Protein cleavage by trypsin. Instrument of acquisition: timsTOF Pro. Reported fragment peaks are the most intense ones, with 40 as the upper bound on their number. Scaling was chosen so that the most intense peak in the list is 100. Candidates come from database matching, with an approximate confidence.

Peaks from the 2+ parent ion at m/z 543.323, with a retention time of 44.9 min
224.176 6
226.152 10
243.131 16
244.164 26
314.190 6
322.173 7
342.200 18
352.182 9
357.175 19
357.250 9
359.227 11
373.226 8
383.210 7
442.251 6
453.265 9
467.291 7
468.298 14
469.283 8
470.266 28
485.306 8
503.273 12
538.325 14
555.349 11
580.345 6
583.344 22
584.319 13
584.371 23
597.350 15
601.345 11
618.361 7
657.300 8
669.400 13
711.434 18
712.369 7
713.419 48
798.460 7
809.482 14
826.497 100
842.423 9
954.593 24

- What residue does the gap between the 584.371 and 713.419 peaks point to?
  The gap comes to 129.048. The residue that fits is glutamate (E), residue mass 129.043.

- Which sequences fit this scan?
  1) MKLEVQLPK | 0.99

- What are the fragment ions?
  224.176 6 n/a
226.152 10 y2-H2O
243.131 16 internal LE
244.164 26 y2
314.190 6 n/a
322.173 7 n/a
342.200 18 internal LEV
352.182 9 n/a
357.175 19 internal EVQ
357.250 9 y3
359.227 11 n/a
373.226 8 b3
383.210 7 n/a
442.251 6 n/a
453.265 9 n/a
467.291 7 n/a
468.298 14 n/a
469.283 8 y8-NH3^2
470.266 28 b8^2
485.306 8 y4
503.273 12 n/a
538.325 14 n/a
555.349 11 n/a
580.345 6 n/a
583.344 22 n/a
584.319 13 b5-NH3
584.371 23 y5
597.350 15 n/a
601.345 11 b5
618.361 7 n/a
657.300 8 n/a
669.400 13 n/a
711.434 18 n/a
712.369 7 b6-NH3
713.419 48 y6
798.460 7 n/a
809.482 14 y7-NH3
826.497 100 y7
842.423 9 n/a
954.593 24 y8

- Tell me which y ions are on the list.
  y2, y3, y4, y5, y6, y7 and y8.

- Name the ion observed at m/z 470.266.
  You are looking at b8^2 at m/z 470.266, which corresponds to the first 8 residues (MKLEVQLP), charge 2+.

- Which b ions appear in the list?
  b3, b5 and b8.

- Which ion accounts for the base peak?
  m/z 826.497 is identified as y7, representing the last 7 residues (LEVQLPK), charge 1+.